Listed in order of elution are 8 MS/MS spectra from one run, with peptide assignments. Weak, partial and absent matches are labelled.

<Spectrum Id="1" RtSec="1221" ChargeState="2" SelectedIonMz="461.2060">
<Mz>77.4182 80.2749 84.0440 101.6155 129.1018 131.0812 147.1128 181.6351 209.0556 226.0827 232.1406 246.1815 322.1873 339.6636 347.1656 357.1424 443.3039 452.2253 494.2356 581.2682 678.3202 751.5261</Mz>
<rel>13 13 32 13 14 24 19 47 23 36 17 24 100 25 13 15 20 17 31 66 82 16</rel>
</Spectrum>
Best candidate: ENPSGDFR (prob. 0.90)
Marked peaks:
y2	322.1873
y6	678.3202
y5	581.2682
b2-H2O	226.0827
immonium E-H2O	84.0440
y4	494.2356
y6++	339.6636
int(PSGD)	357.1424

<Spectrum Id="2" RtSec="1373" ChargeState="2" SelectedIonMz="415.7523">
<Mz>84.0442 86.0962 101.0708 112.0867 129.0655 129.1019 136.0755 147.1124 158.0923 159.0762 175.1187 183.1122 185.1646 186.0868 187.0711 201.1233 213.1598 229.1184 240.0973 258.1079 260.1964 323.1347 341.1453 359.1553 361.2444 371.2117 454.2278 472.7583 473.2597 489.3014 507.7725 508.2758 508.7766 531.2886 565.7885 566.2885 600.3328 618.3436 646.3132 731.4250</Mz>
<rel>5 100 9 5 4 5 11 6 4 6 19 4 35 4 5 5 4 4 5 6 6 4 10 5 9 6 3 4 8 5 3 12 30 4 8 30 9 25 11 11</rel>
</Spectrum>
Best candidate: VIEQTLK (prob. 0.95)
Marked peaks:
immonium L/I	86.0962
a2	185.1646
y5	618.3436
y6	731.4250
int(EQT-H2O)	341.1453
y3	361.2444
immonium Q	101.0708
y5-H2O	600.3328
y1	147.1124
int(EQ)	258.1079
y2	260.1964
y1-H2O	129.1019
immonium E-H2O	84.0442
y4	489.3014
int(EQ-H2O)	240.0973
int(EQT)	359.1553
b2	213.1598

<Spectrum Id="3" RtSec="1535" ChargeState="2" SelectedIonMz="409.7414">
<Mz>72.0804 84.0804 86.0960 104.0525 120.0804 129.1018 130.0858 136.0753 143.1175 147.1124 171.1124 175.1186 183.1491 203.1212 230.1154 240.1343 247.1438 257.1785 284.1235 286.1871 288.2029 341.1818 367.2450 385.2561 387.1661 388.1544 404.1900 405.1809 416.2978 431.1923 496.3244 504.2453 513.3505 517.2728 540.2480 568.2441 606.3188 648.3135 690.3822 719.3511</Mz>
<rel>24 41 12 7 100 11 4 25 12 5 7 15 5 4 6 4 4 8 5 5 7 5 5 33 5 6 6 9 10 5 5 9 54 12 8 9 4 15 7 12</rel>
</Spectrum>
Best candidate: no peptide assigned

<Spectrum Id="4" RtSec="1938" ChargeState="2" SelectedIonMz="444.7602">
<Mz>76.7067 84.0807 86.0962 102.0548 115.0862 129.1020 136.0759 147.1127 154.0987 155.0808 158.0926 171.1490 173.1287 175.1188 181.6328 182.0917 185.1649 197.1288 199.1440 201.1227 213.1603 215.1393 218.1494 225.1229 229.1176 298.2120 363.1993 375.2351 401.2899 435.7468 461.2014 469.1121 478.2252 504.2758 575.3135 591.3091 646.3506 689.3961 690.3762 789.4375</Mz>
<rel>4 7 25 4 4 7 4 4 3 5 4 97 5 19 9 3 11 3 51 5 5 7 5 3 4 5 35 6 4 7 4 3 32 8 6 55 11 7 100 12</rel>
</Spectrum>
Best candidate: VVVLDSTR (prob. 0.98)
Marked peaks:
y6	690.3762
a2	171.1490
y5	591.3091
b2	199.1440
y3	363.1993
y4	478.2252
immonium L/I	86.0962
y1	175.1188
int(VL-CO)	185.1649
b3	298.2120
int(VL)	213.1603
int(LD-CO)	201.1227
y1-NH3	158.0926
y4-NH3	461.2014
int(LD)	229.1176

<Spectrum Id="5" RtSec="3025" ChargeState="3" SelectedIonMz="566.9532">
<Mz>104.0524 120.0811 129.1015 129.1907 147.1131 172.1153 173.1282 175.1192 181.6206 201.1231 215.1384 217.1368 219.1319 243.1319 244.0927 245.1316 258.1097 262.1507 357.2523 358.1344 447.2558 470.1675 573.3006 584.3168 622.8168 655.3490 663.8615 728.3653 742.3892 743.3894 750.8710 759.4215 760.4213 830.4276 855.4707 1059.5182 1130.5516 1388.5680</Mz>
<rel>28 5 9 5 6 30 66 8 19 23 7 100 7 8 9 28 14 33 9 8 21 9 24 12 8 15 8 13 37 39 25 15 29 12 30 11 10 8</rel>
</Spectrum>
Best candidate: none found

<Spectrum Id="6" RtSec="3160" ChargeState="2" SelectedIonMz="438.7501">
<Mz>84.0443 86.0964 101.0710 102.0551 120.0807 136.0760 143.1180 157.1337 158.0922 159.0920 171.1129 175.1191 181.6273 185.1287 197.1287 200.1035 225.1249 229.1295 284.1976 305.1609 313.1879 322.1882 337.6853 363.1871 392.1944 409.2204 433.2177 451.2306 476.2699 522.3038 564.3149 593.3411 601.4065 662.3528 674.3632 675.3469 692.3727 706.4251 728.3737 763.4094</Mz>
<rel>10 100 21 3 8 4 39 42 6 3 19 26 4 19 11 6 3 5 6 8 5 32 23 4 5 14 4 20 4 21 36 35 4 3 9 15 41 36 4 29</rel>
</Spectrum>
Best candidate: unknown

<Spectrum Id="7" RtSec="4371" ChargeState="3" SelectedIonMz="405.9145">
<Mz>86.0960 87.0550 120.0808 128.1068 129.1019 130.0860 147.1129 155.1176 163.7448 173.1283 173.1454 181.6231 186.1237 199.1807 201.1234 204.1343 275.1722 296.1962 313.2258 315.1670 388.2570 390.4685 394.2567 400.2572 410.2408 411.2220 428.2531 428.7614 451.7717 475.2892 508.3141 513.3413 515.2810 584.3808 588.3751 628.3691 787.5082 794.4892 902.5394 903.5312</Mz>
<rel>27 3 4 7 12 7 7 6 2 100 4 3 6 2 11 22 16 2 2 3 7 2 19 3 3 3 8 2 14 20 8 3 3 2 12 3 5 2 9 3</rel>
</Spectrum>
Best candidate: LSINSGSLVVVK (prob. 0.85)
Marked peaks:
y3++	173.1283
immonium L/I	86.0960
y9++	451.7717
y1-H2O	129.1019
b2	201.1234
y9	902.5394
b4	428.2531
y10++	508.3141
y1	147.1129
y1-NH3	130.0860
b4-H2O	410.2408
int(SIN)	315.1670
a4	400.2572
immonium N	87.0550
b4-NH3	411.2220
b5	515.2810
b3-H2O	296.1962

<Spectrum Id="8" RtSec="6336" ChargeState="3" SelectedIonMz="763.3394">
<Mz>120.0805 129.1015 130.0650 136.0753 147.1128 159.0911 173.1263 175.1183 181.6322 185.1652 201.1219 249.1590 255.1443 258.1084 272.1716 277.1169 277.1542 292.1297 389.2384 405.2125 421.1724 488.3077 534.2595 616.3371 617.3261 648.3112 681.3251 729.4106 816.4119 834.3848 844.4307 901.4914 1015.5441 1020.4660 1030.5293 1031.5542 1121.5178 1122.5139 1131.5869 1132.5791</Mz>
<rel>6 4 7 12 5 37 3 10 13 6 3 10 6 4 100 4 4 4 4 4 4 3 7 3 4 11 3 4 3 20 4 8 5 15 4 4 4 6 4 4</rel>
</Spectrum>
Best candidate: no reliable match

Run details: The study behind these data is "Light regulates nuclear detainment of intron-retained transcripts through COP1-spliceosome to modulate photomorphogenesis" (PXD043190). This sample is of Arabidopsis thaliana origin. Experimental condition: genotype: DCS3 overexpression (HA tag); treatment: immunoprecipitation bait DCS3 (HA tag). The protease used was trypsin. Instrument used: Orbitrap Fusion. Fragmentation used: HCD.